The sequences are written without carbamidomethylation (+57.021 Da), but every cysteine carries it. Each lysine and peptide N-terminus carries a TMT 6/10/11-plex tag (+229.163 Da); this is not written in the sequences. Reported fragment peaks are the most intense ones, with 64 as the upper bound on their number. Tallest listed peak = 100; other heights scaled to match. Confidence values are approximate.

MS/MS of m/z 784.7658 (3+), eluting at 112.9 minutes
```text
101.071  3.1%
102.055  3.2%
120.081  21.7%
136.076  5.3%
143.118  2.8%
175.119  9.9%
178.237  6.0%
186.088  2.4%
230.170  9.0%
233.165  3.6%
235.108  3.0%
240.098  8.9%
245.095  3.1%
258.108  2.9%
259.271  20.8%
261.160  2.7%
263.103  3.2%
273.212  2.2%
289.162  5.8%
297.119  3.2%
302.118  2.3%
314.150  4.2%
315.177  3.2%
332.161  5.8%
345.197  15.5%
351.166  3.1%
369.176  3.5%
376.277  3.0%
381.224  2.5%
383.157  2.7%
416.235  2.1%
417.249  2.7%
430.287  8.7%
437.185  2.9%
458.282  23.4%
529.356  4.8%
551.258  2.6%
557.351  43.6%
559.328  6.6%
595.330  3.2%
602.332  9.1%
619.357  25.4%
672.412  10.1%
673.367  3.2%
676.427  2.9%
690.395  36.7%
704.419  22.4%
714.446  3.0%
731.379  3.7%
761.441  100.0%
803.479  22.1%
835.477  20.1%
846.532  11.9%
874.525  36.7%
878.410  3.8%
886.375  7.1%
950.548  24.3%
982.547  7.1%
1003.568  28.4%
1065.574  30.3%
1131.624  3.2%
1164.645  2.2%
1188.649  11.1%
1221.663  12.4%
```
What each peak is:
y1: 175.12
y5: 619.36
y6: 690.40
y7: 803.48
y8: 950.55
y9: 1065.57
y10: 1164.65
y11: 1221.66
b1: 345.20
b2: 458.28
b3: 557.35
b4: 704.42
b5: 761.44
b6: 874.53
b7: 1003.57
b8: 1131.62
b9: 1188.65
y5-17: 602.33
y6-17: 673.37
y13-17(2+): 731.38
a2: 430.29
a3: 529.36
a4: 676.43
a6: 846.53
internal-QG: 186.09
internal-FI-28: 233.17
internal-SF: 235.11
internal-EQ-18: 240.10
internal-EQ: 258.11
internal-FI: 261.16
internal-DF: 263.10
internal-PSF-18: 314.15
internal-PSF: 332.16
internal-IVFG: 417.25
Imm-Q: 101.07
Imm-E: 102.06
Imm-F: 120.08
whole tag: 230.17
Top candidate: DIVFGIEQGVDFIAPSFIR
ID confidence: confident
Modified residues: only the fixed ones
Molecular formula: C108[13C]4H171N24[15N]O30
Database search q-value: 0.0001
From protein: Pyruvate kinase (pyk, P80885)
Protein's organism: Bacillus subtilis
Precursor neutral mass: 2351.276 Da
Order not fixed by the main ion series: P15-I18

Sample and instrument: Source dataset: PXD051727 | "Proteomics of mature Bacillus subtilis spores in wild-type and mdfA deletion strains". The sample material stems from Bacillus subtilis PY79. Sample conditions: strain: PY79; material: mature spores; extract: high pH reversed-phase peptide fraction; fraction: 5. Proteins were proteolysed with trypsin. MS/MS acquired on Orbitrap Fusion.